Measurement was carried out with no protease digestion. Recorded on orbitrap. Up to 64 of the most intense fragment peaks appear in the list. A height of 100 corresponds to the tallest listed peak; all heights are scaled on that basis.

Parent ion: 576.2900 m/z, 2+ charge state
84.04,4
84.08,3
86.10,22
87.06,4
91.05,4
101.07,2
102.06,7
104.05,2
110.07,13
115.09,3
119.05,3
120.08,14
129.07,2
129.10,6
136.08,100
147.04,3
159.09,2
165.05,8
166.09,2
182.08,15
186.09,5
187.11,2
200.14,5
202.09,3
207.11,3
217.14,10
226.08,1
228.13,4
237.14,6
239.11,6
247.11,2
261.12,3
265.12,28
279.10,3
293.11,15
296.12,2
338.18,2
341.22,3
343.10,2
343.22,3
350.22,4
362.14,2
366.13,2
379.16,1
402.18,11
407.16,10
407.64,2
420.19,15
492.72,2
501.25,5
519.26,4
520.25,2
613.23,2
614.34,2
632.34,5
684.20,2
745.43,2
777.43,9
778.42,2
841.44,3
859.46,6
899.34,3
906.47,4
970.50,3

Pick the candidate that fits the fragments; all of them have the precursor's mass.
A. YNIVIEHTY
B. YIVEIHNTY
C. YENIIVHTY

Option C, YENIIVHTY. Matched b and y ions: 3 for A, 2 for B and 9 for C.

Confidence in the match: near certain
Peak labels: 182.08 = y1; 420.19 = y3; 519.26 = y4; 632.34 = y5; 745.43 = y6; 859.46 = y7; 293.11 = b2; 407.16 = b3; 970.50 = b8; 402.18 = y3-H2O; 501.25 = y4-H2O; 265.12 = a2; 379.16 = a3; 200.14 = int(NI-CO); 228.13 = int(NI); 237.14 = int(VH); 239.11 = int(HT); 338.18 = int(VHT); 341.22 = int(NII); 350.22 = int(IVH); 86.10 = imm(L/I); 87.06 = imm(N); 102.06 = imm(E); 110.07 = imm(H); 136.08 = imm(Y)